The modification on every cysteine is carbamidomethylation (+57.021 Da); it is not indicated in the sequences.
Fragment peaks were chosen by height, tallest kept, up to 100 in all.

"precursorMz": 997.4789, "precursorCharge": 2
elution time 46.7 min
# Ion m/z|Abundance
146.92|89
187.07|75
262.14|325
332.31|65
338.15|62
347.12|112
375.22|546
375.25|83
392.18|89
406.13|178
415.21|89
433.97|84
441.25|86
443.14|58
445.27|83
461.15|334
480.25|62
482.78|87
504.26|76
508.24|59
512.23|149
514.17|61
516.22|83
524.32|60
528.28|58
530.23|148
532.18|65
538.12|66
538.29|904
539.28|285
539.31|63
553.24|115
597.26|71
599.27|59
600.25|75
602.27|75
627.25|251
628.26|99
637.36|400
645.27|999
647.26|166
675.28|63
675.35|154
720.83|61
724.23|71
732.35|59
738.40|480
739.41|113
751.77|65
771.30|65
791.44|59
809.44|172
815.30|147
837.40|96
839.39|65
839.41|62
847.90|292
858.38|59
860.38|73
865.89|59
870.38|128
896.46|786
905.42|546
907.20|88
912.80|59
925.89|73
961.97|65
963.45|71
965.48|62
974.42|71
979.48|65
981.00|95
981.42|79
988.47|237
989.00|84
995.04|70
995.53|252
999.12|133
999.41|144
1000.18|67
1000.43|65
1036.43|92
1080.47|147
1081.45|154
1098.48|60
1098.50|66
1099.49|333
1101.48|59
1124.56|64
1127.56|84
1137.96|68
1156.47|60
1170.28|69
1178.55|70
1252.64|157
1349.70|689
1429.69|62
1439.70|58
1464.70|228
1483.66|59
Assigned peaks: 262.14 is y2, 375.22 is y3, 538.29 is y4, 637.36 is y5, 738.40 is y6, 809.44 is y7, 896.46 is y8, 995.53 is y9, 1124.56 is y10, 1252.64 is y11, 1349.70 is y12, 675.35 is y12²⁺, 1464.70 is y13, 905.42 is y16²⁺, 961.97 is y17²⁺, 415.21 is b4, 530.23 is b5, 645.27 is b6, 870.38 is b8, 999.41 is b9, 1098.50 is b10, 791.44 is y7-H2O, 512.23 is b5-H2O, 627.25 is b6-H2O, 981.42 is b9-H2O, 1080.47 is b10-H2O, 1081.45 is b10-NH3, 988.47 is precursor-H2O²⁺, 392.18 is internal-YLD, 461.15 is internal-TEDD
Candidate: ALTEDDPQEVSATVYLDK
Probability: 99%
Mods: none | Precursor error: -4.8 ppm | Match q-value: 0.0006 | Species: Homo sapiens | Order not fixed by the main ion series: T3-E4, D17-K18

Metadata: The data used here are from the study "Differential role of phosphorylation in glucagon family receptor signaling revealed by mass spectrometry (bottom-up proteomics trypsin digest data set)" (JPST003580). Sample origin: Homo sapiens. Sample conditions: strain: FreeStyle 293-F; material: cells; treatment: vehicle (DMSO); time: 10 min. The sample was digested using trypsin.